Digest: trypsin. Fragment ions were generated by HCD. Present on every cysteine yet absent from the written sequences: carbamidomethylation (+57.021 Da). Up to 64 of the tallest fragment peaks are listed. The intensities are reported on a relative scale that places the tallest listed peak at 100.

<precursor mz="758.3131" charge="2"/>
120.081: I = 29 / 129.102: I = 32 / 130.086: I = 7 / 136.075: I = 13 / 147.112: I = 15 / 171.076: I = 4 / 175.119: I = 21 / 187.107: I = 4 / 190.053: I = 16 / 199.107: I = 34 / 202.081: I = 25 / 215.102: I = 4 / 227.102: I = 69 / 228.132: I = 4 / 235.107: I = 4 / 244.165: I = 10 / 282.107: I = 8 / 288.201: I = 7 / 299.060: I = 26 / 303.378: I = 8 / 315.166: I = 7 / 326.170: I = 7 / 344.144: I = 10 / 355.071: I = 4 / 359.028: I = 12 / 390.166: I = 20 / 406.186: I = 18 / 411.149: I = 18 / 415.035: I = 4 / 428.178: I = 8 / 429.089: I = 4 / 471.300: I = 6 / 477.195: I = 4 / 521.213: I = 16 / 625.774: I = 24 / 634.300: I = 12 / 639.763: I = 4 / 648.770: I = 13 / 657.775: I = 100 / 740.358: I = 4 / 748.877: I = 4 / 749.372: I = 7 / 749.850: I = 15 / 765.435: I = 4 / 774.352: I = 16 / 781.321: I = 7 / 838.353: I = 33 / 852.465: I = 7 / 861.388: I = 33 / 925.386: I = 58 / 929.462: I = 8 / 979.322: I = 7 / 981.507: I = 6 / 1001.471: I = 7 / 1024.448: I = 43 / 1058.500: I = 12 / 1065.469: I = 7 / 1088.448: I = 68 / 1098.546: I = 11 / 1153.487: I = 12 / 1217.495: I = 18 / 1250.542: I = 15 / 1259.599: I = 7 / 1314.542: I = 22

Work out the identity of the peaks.
136.075 imm. Y, 175.119 y1, 199.107 PE-CO internal, 202.081 b2, 227.102 PE internal, 282.107 b3-NH3, 390.166 PEY internal, 406.186 y3, 411.149 b4-NH3, 428.178 b4, 477.195 PEYS internal, 521.213 y4, 625.774 y11-CH4SO 2+, 634.300 y5, 648.770 y11-H2O 2+, 657.775 y11 2+, 774.352 y7-CH4SO, 838.353 y7, 861.388 y8-CH4SO, 925.386 y8, 1024.448 y9-CH4SO, 1088.448 y9, 1153.487 y10-CH4SO, 1217.495 y10, 1250.542 y11-CH4SO, 1314.542 y11

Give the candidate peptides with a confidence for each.
* SNPEYSGM(ox)LDCAR | 99%
Probable second peptide in the scan: QEYDESGPSIVHR [z=2] - 765.435 y7, 852.465 y8, 981.507 y9, 1259.599 y11